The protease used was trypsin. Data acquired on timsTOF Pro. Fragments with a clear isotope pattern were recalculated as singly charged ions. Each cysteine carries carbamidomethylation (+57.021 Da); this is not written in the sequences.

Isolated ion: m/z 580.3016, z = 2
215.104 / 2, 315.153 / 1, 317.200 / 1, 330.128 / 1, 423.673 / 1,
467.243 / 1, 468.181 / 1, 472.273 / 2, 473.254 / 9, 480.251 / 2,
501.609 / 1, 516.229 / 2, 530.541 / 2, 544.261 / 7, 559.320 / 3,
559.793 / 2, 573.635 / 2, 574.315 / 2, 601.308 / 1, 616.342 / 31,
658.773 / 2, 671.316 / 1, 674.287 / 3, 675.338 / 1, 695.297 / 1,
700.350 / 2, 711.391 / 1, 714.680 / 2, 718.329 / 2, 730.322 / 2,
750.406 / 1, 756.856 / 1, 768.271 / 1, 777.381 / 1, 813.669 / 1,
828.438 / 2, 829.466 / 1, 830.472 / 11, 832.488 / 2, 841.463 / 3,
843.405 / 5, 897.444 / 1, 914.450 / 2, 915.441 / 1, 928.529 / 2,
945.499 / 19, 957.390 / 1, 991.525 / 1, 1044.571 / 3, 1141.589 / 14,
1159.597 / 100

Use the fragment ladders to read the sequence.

The precursor m/z of 580.3016 at charge 2+ translates to a neutral mass of 1158.589 Da.

y ladder (C-terminus first), start = water + proton (19.018):
y(n) 559.320: +540.302 = a gap, not read here
y(n) 616.342: +57.022 = G
y(n) 830.472: +214.130 = a mass that would fit L/I + T
y(n) 945.499: +115.027 = D
y(n) 1044.571: +99.072 = V
From the final y ion to the whole peptide (MH+): 115.02 = D

b ions in order from the N-terminus, measured from a proton (1.007):
b2 215.104: +214.097 = a mass that would fit D + V
b3 330.128: +115.024 = D
b(n) 544.261: +214.133 = a mass that would fit L/I + T
b(n) 730.322: +186.061 = a mass that would fit W, or A + D, or E + G
b(n) 843.405: +113.083 = L/I
b(n) 914.450: +71.045 = A
Spacing between the final b ion and MH+ minus water: 227.14 = a mass that would fit A + R, or L/I + N, or Q + V

b 730.322 plus y 559.320 differs from the neutral mass plus two protons by 129.04 = E

Putting the steps together: DVD[gap 214.133]GELA[gap 227.14]. This is not a full sequence. L = Leu or Ile.

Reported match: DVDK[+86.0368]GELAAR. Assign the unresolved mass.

- K[+86.0368]: calculated 214.132, observed 214.133
- AR: calculated 227.138, observed 227.14
Total: 1158.588 Da calculated, 1158.589 Da from the precursor.

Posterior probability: 90%
Peak assignments: 215.10: b2, 330.13: b3, 473.25: y8++, 516.23: int. DK[+86.0368]GE, 544.26: b4, 559.32: y5, 616.34: y6, 730.32: b6, 830.47: y7, 843.41: b7, 914.45: b8, 945.50: y8, 1044.57: y9, 1159.60: p